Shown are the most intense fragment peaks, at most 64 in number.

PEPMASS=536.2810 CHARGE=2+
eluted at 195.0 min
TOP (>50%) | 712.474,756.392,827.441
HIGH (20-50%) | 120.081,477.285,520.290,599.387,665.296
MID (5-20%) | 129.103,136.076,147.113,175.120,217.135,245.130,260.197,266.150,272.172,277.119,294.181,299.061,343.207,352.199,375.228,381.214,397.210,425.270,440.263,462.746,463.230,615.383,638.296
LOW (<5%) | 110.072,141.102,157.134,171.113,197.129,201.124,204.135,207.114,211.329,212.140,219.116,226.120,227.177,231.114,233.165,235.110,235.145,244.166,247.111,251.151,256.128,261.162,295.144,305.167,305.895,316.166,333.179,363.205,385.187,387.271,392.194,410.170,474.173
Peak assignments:
147.113	y1+
260.197	y2+
375.228	y3+
756.392	y6+
462.746	y8++
245.130	b2+
316.166	b3+
129.103	y1-H2O+
385.187	b4-H2O+
217.135	a2+
256.128	int PAS
410.170	int FFD
665.296	int PASFFD
120.081	imm(F)
Best match: FPASFFDLK
Estimated confidence: 99%
Monoisotopic mass: 1070.5437 Da; Intensity explained: 28%; Cleavages seen: 6 of 8; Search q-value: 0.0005; Source protein: Flavodoxin domain-containing protein (TGRH88_063060, A0A7J6JV15); Protein's organism: Toxoplasma gondii; Order not fixed by the main ion series: S4-F6

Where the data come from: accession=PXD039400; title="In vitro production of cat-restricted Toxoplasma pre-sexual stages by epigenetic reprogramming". Organisms in this study: Homo sapiens and Toxoplasma gondii RH. Recorded for this sample: strain: RH AP2XII-1 mAID / AP2XI-2 mAID; material: infected human foreskin fibroblast cells; genotype: AP2XII-1 and AP2XI-2 conditional double knockdown (auxin-inducible degron); treatment: indole-3-acetic acid (AP2 depletion); time: 48 h; medium: DMEM with 10% fetal bovine serum. Enzyme used for proteolysis: trypsin. The instrument used was Q Exactive HF.